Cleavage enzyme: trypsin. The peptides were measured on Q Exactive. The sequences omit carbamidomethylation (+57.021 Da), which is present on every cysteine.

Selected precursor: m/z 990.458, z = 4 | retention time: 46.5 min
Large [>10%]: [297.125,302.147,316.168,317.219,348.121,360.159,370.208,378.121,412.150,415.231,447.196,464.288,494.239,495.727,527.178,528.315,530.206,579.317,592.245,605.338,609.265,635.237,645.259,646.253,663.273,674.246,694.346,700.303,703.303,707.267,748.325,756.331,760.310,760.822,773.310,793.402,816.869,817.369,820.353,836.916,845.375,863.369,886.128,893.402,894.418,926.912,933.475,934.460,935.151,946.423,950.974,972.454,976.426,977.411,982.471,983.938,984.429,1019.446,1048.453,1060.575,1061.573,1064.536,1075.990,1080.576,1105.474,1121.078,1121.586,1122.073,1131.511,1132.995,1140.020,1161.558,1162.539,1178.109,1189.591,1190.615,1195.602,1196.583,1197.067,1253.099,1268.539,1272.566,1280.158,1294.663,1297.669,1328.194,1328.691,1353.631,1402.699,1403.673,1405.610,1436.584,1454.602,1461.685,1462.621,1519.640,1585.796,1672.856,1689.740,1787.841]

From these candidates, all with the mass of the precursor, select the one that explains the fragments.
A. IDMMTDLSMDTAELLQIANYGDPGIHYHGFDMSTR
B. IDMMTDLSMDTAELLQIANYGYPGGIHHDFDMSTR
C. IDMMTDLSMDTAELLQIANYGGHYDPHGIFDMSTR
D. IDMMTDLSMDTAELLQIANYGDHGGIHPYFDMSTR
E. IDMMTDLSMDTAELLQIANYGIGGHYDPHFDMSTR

Selected: E, IDMMTDLSMDTAELLQIANYGIGGHYDPHFDMSTR. The matched b and y ions number 19 for A, 19 for B, 19 for C, 19 for D and 29 for E.

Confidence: 90%
Labelled peaks: {"y4": 494.239, "y5": 609.265, "y6": 756.331, "y7": 893.402, "y7^2": 447.196, "y8^2": 495.727, "y9": 1105.474, "y10": 1268.539, "y11": 1405.610, "y11^2": 703.303, "y12": 1462.621, "y13": 1519.640, "y13^2": 760.310, "y14^2": 816.869, "y15": 1689.740, "y15^2": 845.375, "y16^2": 926.912, "y17^2": 983.938, "y18^2": 1019.446, "y19^2": 1075.990, "y20^2": 1140.020, "y21^2": 1196.583, "y22^2": 1253.099, "y25^2": 1403.673, "b3": 360.159, "b5": 592.245, "b6": 707.267, "b7": 820.353, "b13": 1454.602, "y8-H2O": 972.454, "y20-NH3^2": 1131.511, "b13-H2O": 1436.584, "MTD internal": 348.121, "y14^2 isotope": 817.369}
Looks chimeric with: APFPGFLINLIDSPGHVDFSSEVTAALR (3+), giving b3 316.168, y10 1080.576, y11 1195.602, y12 1294.663, y15 1585.796